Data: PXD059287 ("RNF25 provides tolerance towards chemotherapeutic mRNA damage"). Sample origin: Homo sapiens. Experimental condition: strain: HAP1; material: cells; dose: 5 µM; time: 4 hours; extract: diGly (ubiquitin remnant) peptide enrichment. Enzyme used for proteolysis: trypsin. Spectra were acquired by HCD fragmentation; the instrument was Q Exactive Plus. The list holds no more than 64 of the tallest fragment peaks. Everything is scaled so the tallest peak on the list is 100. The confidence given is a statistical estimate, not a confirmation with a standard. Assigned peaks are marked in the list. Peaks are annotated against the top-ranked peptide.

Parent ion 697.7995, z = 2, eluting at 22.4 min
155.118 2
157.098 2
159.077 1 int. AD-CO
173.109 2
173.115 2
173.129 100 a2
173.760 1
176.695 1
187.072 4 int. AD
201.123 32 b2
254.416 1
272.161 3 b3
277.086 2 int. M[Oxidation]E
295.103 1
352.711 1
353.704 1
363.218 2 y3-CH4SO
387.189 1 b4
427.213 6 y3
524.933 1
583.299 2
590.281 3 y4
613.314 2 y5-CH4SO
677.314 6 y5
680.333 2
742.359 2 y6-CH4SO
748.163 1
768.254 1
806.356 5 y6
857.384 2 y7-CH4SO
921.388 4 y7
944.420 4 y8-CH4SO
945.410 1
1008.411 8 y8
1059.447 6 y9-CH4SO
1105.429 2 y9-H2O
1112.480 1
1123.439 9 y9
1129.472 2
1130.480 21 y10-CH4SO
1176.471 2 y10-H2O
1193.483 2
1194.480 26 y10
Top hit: TVADSDESYM[Oxidation]EK[Label:2H(4)] 99%
PTMs: oxidation on M10 and a SILAC label on K12
Monoisotopic mass: 1393.5857 Da
Mass error: -0.9 ppm
Intensity explained: 90%
Bonds covered: 8 of 11
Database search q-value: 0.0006
Source protein: Claspin (CLSPN, Q9HAW4)
Protein's organism: Homo sapiens
Observed mass: 1393.584 Da
Order not shown by the fragments: T1-V2, M10-K12